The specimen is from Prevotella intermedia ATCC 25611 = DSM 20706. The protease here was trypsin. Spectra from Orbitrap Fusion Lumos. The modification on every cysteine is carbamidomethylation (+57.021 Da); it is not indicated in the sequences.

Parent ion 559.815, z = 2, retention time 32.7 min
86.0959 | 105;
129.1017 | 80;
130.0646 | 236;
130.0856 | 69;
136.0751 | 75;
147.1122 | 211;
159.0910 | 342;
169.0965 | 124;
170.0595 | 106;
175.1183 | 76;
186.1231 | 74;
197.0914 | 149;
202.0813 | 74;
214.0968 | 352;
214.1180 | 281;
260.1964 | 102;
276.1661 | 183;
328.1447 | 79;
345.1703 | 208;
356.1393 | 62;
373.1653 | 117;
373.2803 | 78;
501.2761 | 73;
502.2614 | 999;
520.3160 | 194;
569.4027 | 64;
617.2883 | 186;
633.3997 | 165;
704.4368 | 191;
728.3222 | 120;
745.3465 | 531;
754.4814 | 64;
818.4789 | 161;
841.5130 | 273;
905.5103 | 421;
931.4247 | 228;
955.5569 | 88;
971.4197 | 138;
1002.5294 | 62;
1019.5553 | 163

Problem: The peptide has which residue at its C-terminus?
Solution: Lysine, i.e. K.

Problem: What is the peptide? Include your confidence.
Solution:
- VNSNAIM[+15.9949]IIK 0.99

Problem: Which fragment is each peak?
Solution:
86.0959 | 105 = imm L/I;
129.1017 | 80 = y1-H2O+;
130.0646 | 236 = n/a;
130.0856 | 69 = y1-NH3+;
136.0751 | 75 = n/a;
147.1122 | 211 = y1+;
159.0910 | 342 = n/a;
169.0965 | 124 = n/a;
170.0595 | 106 = n/a;
175.1183 | 76 = n/a;
186.1231 | 74 = a2+;
197.0914 | 149 = b2-NH3+;
202.0813 | 74 = n/a;
214.0968 | 352 = n/a;
214.1180 | 281 = b2+;
260.1964 | 102 = y2+;
276.1661 | 183 = n/a;
328.1447 | 79 = n/a;
345.1703 | 208 = n/a;
356.1393 | 62 = n/a;
373.1653 | 117 = n/a;
373.2803 | 78 = y3+;
501.2761 | 73 = y9-H2O++;
502.2614 | 999 = n/a;
520.3160 | 194 = y4+;
569.4027 | 64 = y5-CH4SO+;
617.2883 | 186 = n/a;
633.3997 | 165 = y5+;
704.4368 | 191 = y6+;
728.3222 | 120 = n/a;
745.3465 | 531 = n/a;
754.4814 | 64 = y7-CH4SO+;
818.4789 | 161 = y7+;
841.5130 | 273 = y8-CH4SO+;
905.5103 | 421 = y8+;
931.4247 | 228 = n/a;
955.5569 | 88 = y9-CH4SO+;
971.4197 | 138 = n/a;
1002.5294 | 62 = y9-NH3+;
1019.5553 | 163 = y9+
Looks chimeric with: WWQDPETR (2+, m/z 559.26): 175.1183 is y1+; 276.1661 is y2+; 373.1653 is b2+; 502.2614 is y4+; 617.2883 is y5+; 745.3465 is y6+; 931.4247 is y7+